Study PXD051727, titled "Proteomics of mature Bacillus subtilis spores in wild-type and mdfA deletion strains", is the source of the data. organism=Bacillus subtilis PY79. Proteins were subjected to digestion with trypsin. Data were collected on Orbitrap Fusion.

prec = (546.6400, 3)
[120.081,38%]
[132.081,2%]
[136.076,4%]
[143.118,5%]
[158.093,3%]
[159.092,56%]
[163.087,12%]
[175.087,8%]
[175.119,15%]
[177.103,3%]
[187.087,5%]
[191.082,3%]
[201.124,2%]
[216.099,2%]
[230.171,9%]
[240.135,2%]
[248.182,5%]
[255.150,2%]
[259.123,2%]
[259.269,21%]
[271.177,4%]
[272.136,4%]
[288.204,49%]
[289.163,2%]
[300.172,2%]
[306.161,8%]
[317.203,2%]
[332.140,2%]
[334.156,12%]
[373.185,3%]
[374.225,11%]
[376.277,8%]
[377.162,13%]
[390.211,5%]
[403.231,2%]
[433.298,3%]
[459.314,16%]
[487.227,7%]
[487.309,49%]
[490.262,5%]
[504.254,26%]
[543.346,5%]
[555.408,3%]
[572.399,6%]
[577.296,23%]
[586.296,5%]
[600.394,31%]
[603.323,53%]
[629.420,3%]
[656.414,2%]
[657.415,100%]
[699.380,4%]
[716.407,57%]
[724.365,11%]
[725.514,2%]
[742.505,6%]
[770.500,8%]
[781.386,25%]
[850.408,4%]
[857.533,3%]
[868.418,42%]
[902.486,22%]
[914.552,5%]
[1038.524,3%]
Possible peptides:
  [+229.1629]-SGLLGISGFSSDLR 99%
Modified residues: a TMT 6/10/11-plex tag on the N-terminus | Chemical formula: C69[13C]4H121N18[15N]O23 | Mass error: -0.3 ppm | Cleavages seen: 13 of 13 | Precursor neutral mass: 1636.898 Da
Labelled peaks: 120.081 imm F, 158.093 y1-NH3, 175.119 y1, 201.124 int. IS, 230.171 intact tag, 271.177 y2-NH3, 288.204 y2, 317.203 b1, 374.225 b2, 403.231 y3, 459.314 a3, 487.309 b3, 490.262 y4, 572.399 a4, 577.296 y5, 600.394 b4, 629.420 a5, 657.415 b5, 724.365 y6, 742.505 a6, 770.500 b6, 781.386 y7, 850.408 y8-H2O, 857.533 b7, 868.418 y8, 914.552 b8, 1038.524 y10